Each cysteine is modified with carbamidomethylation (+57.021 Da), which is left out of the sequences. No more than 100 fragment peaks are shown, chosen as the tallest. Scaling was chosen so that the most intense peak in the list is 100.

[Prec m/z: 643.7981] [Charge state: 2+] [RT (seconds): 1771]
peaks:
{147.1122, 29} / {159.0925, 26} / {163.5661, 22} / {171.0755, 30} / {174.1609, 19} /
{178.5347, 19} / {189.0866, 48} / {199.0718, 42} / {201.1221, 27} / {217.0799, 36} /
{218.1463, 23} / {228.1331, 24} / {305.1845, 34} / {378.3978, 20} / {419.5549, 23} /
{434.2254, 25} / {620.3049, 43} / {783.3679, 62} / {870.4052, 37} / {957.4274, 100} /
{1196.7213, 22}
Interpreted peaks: 147.1122 -> y1+; 218.1463 -> y2+; 305.1845 -> y3+; 434.2254 -> y4+; 620.3049 -> y5+; 783.3679 -> y6+; 870.4052 -> y7+; 957.4274 -> y8+; 217.0799 -> b2+; 201.1221 -> y2-NH3+; 199.0718 -> b2-H2O+; 189.0866 -> a2+; 159.0925 -> immonium W
Top hit: ESLSSYWESAK (0.99)
PTMs: none
Mass error: -0.8 ppm
Precursor neutral mass: 1285.582 Da

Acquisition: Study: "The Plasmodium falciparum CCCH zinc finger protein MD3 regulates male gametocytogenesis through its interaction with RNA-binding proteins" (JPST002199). Recorded for this sample: organism: Plasmodium falciparum. Peptides were generated by digestion with trypsin. Tandem mass spectra were obtained by HCD.